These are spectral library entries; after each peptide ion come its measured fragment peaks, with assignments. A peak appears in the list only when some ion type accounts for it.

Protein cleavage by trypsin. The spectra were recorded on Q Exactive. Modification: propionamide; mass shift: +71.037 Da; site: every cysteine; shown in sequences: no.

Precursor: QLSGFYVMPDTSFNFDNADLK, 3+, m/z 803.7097
101.07 : 118 a1
104.05 : 448 imm(M)
120.08 : 999 imm(F)
129.10 : 199 y1-H2O
130.09 : 121 y1-NH3
136.08 : 397 imm(Y)
147.11 : 279 y1
185.09 : 153 int PD-CO
186.09 : 64 int NA
201.12 : 97 int LS
213.09 : 470 int PD
214.15 : 192 a2
229.12 : 66 int DL
230.08 : 76 int DN
235.14 : 68 int YV-CO
242.15 : 143 b2
260.20 : 331 y2
262.12 : 124 int FN
263.14 : 66 int YV
292.13 : 172 int SGF
296.12 : 185 int PDT-H2O
301.12 : 71 int DNA
312.16 : 61 b3-NH3
314.13 : 247 int PDT
329.18 : 62 b3
369.18 : 160 b4-NH3
375.23 : 141 y3
401.17 : 69 int PDTS
446.26 : 83 y4
455.19 : 127 int SGFY
515.26 : 71 b5-H2O
516.24 : 277 b5-NH3
533.27 : 120 b5
560.31 : 281 y5
668.34 : 94 a6
675.33 : 257 y6
678.33 : 147 b6-H2O
679.31 : 199 b6-NH3
696.34 : 185 b6
733.34 : 79 y13-H2O++
733.83 : 85 y13-NH3++
742.33 : 131 y13++
767.41 : 75 a7
777.40 : 184 b7-H2O
795.41 : 256 b7
822.39 : 304 y7
908.44 : 118 b8-H2O
919.42 : 75 y8-NH3
926.44 : 69 b8
936.44 : 375 y8
1083.51 : 221 y9
1170.55 : 180 y10
1271.60 : 115 y11
1386.61 : 90 y12
1466.65 : 65 y13-NH3
1483.67 : 211 y13
Confidence: high

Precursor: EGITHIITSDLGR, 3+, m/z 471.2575
102.06 : 83 a1
110.07 : 478 imm(H)
158.09 : 109 y1-NH3
159.08 : 300 a2
169.06 : 106 b2-H2O
175.12 : 339 y1
187.07 : 173 b2
215.11 : 110 y2-NH3
232.14 : 340 y2
282.14 : 71 b3-H2O
328.20 : 36 y3-NH3
345.23 : 999 y3
352.20 : 219 int ITH
383.19 : 104 b4-H2O
424.24 : 114 b8-H2O++
460.25 : 511 y4
465.28 : 74 int ITHI
520.25 : 944 b5-H2O
529.28 : 34 y5-H2O
538.26 : 36 b5
547.28 : 730 y5
630.32 : 115 y6-H2O
633.34 : 642 b6-H2O
648.33 : 742 y6
746.42 : 184 b7-H2O
761.42 : 271 y7
874.50 : 155 y8
Confidence: high

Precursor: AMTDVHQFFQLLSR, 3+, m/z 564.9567
101.07 : 166 imm(Q)
104.05 : 265 imm(M)
110.07 : 862 imm(H)
120.08 : 730 imm(F)
158.09 : 61 y1-NH3
173.13 : 51 int LS-CO
175.09 : 999 a2
175.12 : 369 y1
189.09 : 50 int TD-CO
199.18 : 86 int LL-CO
201.12 : 80 int LS
203.09 : 240 b2
209.14 : 63 int VH-CO
217.08 : 142 int TD
227.18 : 52 int LL
237.14 : 222 int VH
242.15 : 61 int QL
245.13 : 84 y2-NH3
262.15 : 185 y2
266.12 : 222 int HQ
276.14 : 90 a3
348.12 : 30 int MTD
352.16 : 69 int DVH
358.21 : 30 y3-NH3
365.19 : 113 int VHQ
375.24 : 290 y3
389.22 : 29 int FQL
413.19 : 30 int HQF
423.20 : 31 int QFF
453.21 : 219 int TDVH
480.22 : 64 int DVHQ
488.32 : 447 y4
588.32 : 485 y9++
599.36 : 101 y5-NH3
616.38 : 366 y5
629.34 : 79 y10-NH3++
637.85 : 161 y10++
695.37 : 28 y11++
745.89 : 271 y12++
763.45 : 448 y6
783.35 : 30 b7
811.41 : 53 y13++
811.92 : 59 y13++ M+1
893.49 : 56 y7-NH3
910.52 : 813 y7
930.41 : 52 b8
1020.57 : 63 y8-H2O
1021.55 : 189 y8-NH3
1038.57 : 953 y8
1175.63 : 230 y9
Confidence: high

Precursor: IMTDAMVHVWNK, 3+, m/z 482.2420
104.05 : 496 imm(M)
110.07 : 271 imm(H)
129.10 : 510 y1-H2O
130.09 : 216 y1-NH3
147.11 : 322 y1
159.09 : 76 imm(W)
217.14 : 999 a2
244.13 : 116 y2-NH3
245.13 : 132 b2
261.16 : 324 y2
270.11 : 36 int TDA-H2O
288.12 : 598 int TDA
336.20 : 150 int VHV
348.12 : 122 int MTD
368.18 : 132 int MVH
419.16 : 198 int MTDA
423.22 : 64 int HVW
430.21 : 68 y3-NH3
439.21 : 145 int AMVH
447.24 : 472 y3
457.24 : 61 y7++
467.25 : 88 int MVHV
492.76 : 124 y8++
537.26 : 66 int HVWN
546.30 : 268 y4
550.28 : 78 y9++
600.80 : 72 y10++
601.30 : 78 y10++ M+1
666.34 : 57 y5-NH3
683.36 : 506 y5
782.43 : 336 y6
913.47 : 132 y7
984.51 : 200 y8
1099.53 : 156 y9
1200.59 : 33 y10
Confidence: high

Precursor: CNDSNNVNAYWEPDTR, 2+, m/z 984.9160
136.08 : 115 imm(Y)
147.06 : 156 a1
175.12 : 230 y1
213.09 : 29 int PD
272.07 : 45 b2-NH3
276.17 : 999 y2
289.10 : 109 b2
387.10 : 50 b3-NH3
391.19 : 37 y3
404.12 : 151 b3
415.20 : 29 int SNNV
471.22 : 89 y4-NH3
488.25 : 845 y4
491.16 : 49 b4
587.18 : 35 b5-H2O
599.28 : 54 y5-H2O
617.29 : 358 y5
702.22 : 101 b6-NH3
719.25 : 39 b6
801.29 : 82 b7-NH3
803.37 : 359 y6
818.31 : 56 b7
966.43 : 367 y7
1003.38 : 42 b9
1037.47 : 234 y8
1134.49 : 48 y9-NH3
1151.51 : 571 y9
1250.59 : 180 y10
1364.62 : 134 y11
1478.68 : 77 y12
1565.69 : 66 y13
1680.73 : 59 y14
Confidence: high